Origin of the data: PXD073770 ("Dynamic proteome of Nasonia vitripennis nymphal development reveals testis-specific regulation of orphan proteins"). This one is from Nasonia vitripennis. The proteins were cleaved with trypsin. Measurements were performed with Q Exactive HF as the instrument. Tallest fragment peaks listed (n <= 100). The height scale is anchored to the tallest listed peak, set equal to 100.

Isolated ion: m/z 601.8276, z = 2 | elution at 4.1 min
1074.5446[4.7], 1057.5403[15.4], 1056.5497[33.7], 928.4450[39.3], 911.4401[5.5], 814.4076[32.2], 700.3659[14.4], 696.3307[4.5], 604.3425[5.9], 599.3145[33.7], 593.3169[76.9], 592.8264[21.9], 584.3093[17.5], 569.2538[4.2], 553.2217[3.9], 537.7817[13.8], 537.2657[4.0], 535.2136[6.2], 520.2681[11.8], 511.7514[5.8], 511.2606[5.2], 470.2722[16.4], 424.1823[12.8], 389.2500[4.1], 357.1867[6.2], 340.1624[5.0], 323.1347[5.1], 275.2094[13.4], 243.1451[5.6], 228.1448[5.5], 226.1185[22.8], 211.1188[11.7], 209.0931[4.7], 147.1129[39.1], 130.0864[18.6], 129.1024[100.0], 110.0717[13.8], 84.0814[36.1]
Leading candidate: AREIETNNKK, probability 99%
Molecular formula: C49H87N17O18 | Monoisotopic mass: 1201.6415 Da | Precursor error: -0.7 ppm | Backbone bonds with an ion: 8 of 9 | Protein: 40S ribosomal protein S7 (100114772, A0A7M7QMA7) | Residues: 49-58 | Protein's organism: Nasonia vitripennis
Identified fragments:
  84.08 Imm-K-NH3
  129.10 y1-H2O
  130.09 y1-NH3
  147.11 y1
  211.12 b2-NH3
  228.14 b2
  243.15 NK internal
  275.21 y2
  340.16 b3-NH3
  357.19 b3
  389.25 y3
  470.27 b4
  520.27 b9-NH3 2+
  592.83 precursor-H2O 2+
  593.32 precursor-NH3 2+
  599.31 b5
  604.34 y5
  700.37 b6
  814.41 b7
  928.45 b8
  1056.55 b9